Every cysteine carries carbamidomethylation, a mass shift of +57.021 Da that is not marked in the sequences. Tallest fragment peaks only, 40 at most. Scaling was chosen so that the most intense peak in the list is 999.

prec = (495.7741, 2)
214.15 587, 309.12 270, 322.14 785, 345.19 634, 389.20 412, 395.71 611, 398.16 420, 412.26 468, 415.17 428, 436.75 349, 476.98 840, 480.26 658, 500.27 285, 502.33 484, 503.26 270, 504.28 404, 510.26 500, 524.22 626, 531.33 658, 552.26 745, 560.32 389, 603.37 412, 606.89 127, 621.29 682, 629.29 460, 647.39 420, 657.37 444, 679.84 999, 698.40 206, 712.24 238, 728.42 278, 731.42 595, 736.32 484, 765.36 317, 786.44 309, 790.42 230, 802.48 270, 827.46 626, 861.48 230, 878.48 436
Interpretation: YVAPWQVK [90%]
Mass error: +0.2 ppm; Intensity explained: 9%; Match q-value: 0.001; Protein: GlcNAc-PI de-N-acetylase (SAMN05444388_11021, A0A1M5SIW9); Observed mass: 989.534 Da; Order taken from the database: W5-K8
Fragment assignments:
560.32  y4
657.37  y5 +P
728.42  y6 +A
827.46  y7 +V

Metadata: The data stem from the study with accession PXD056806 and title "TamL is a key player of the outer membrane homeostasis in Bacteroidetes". Taxonomy: Flavobacterium johnsoniae. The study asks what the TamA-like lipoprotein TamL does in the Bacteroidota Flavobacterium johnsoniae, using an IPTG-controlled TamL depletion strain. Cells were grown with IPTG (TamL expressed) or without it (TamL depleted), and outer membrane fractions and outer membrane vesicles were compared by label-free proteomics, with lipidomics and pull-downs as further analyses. Sample details: medium: CYE medium. The proteins had been digested by trypsin. Spectra were acquired on timsTOF Pro.